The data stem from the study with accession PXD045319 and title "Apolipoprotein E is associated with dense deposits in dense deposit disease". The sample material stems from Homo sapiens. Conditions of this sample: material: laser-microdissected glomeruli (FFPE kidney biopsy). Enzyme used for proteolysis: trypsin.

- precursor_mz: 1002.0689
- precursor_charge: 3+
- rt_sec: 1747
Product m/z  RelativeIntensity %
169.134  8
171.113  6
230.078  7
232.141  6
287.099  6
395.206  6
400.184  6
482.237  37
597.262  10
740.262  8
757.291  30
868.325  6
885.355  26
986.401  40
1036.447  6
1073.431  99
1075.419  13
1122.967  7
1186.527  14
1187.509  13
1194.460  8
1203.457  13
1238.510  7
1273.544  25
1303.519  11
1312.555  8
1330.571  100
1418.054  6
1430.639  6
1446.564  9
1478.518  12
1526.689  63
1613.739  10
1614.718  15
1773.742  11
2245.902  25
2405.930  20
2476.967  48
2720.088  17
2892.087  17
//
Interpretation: LGNN(+0.98)EAC(+57.02)SSC(+57.02)HC(+57.02)SPVGSLSTQC(+57.02)DSYGR - 50% / LGN(+0.98)NEAC(+57.02)SSC(+57.02)HC(+57.02)SPVGSLSTQC(+57.02)DSYGR - 40%
Taxon: Homo sapiens; Observed mass: 3003.185 Da
Fragment ions under the best match: 1330.571 y12, 1073.431 y9, 1526.689 y14, 986.401 y8, 482.237 y4, 757.291 y6, 885.355 y7, 1273.544 y11, 2720.088 y24, 1186.527 y10, 1478.518 b13, 1773.742 y16, 597.262 y5, 1613.739 y15, 1312.555 y12-H2O, 740.262 y6-NH3, 1194.460 y21-NH3^2, 230.078 NN(+0.98) internal, 1238.510 y22^2, 1122.967 y20^2, 232.141 y2, 287.099 GNN(+0.98) internal, 868.325 y7-NH3, 171.113 b2, 395.206 y3, 400.184 b4